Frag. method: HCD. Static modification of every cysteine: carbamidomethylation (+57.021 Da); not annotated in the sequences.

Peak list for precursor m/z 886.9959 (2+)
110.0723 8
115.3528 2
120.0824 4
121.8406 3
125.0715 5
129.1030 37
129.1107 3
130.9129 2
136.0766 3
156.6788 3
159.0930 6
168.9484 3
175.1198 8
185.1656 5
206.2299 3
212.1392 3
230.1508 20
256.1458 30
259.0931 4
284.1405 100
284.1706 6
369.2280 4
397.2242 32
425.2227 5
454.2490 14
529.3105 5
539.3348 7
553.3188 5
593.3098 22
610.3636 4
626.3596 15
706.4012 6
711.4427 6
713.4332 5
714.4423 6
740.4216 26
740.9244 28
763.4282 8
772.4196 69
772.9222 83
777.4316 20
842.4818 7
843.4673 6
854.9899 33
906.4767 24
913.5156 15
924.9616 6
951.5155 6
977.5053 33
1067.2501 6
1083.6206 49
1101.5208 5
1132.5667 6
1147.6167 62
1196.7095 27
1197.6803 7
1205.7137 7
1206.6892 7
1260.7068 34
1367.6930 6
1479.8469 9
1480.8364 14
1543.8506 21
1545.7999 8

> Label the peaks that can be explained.
175.1198	y1+ +R
593.3098	y5+
706.4012	y6+ +L
777.4316	y7+ +A
906.4767	y8+ +E
977.5053	y9+ +A
1147.6167	y11+ +GL
1260.7068	y12+ +I
1543.8506	y14+ +PW
772.4196	y14++
230.1508	b2+ +TK
626.3596	b5+ +PWI
529.3105	y5-CH4SO+
713.4332	y7-CH4SO+
842.4818	y8-CH4SO+
913.5156	y9-CH4SO+
1083.6206	y11-CH4SO+
1196.7095	y12-CH4SO+
1479.8469	y14-CH4SO+
740.4216	y14-CH4SO++
763.4282	y14-H2O++
212.1392	b2-H2O+
854.9899	precursor-CH4SO++
397.2242	internal-PWI
454.2490	internal-PWIG
159.0930	imm W
740.9244	y14-CH4SO++ isotope
772.9222	y14++ isotope

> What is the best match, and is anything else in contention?
TKPWIGLAEALGTLM[Oxidation]R (confidence 99%)